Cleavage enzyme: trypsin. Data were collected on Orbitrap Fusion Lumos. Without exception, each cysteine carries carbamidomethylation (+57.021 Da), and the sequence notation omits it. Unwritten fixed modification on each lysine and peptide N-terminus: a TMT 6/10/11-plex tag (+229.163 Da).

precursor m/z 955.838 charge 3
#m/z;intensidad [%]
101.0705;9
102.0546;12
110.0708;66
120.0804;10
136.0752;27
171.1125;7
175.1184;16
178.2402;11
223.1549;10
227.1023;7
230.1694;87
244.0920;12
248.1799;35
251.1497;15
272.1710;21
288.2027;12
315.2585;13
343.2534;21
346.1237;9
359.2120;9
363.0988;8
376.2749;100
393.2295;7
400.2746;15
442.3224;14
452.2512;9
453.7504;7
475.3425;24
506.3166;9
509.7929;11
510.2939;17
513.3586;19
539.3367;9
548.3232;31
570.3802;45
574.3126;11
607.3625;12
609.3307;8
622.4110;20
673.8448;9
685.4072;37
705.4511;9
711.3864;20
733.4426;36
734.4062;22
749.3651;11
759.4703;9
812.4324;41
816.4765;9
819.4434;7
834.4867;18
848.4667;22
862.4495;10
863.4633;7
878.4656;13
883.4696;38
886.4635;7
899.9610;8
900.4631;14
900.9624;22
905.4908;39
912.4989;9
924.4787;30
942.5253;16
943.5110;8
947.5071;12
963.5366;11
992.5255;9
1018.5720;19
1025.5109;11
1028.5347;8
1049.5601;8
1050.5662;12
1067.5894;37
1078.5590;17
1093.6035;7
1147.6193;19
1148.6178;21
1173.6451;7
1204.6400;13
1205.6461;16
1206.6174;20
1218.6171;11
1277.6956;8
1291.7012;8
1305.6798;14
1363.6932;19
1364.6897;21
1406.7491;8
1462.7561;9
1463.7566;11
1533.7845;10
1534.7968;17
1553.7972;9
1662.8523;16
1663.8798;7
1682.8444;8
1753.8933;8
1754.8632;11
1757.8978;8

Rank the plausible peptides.
1) LVQDYGLESEVAQHLAATYGDK, 99%

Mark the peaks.
101.0705 Q immonium
102.0546 E immonium
110.0708 H immonium
136.0752 Y immonium
171.1125 GL internal
223.1549 HL-CO internal
230.1694 intact tag
244.0920 QD internal
251.1497 HL internal
315.2585 a1
343.2534 b1
346.1237 ESE internal
376.2749 y1
442.3224 b2
548.3232 y3
570.3802 b3
685.4072 b4
711.3864 y4
812.4324 y5
848.4667 b5
883.4696 y6
899.9610 b14++
900.4631 b14++ isotope
900.9624 b14++ 2nd isotope
905.4908 b6
1018.5720 b7
1050.5662 y8-NH3
1067.5894 y8
1147.6193 b8
1148.6178 b8 isotope
1204.6400 y9
1205.6461 y9 isotope
1363.6932 b10
1364.6897 b10 isotope
1462.7561 b11
1463.7566 b11 isotope
1533.7845 b12
1534.7968 b12 isotope

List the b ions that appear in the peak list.
b1, b2, b3, b4, b5, b6, b7, b8, b10, b11, b12 and b14.

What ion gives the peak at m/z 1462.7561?
You are looking at b11 at m/z 1462.7561, which corresponds to the first 11 residues (LVQDYGLESEV), charge 1+.

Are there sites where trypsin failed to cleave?
There are none.

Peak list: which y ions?
y1, y3, y4, y5, y6, y8 and y9.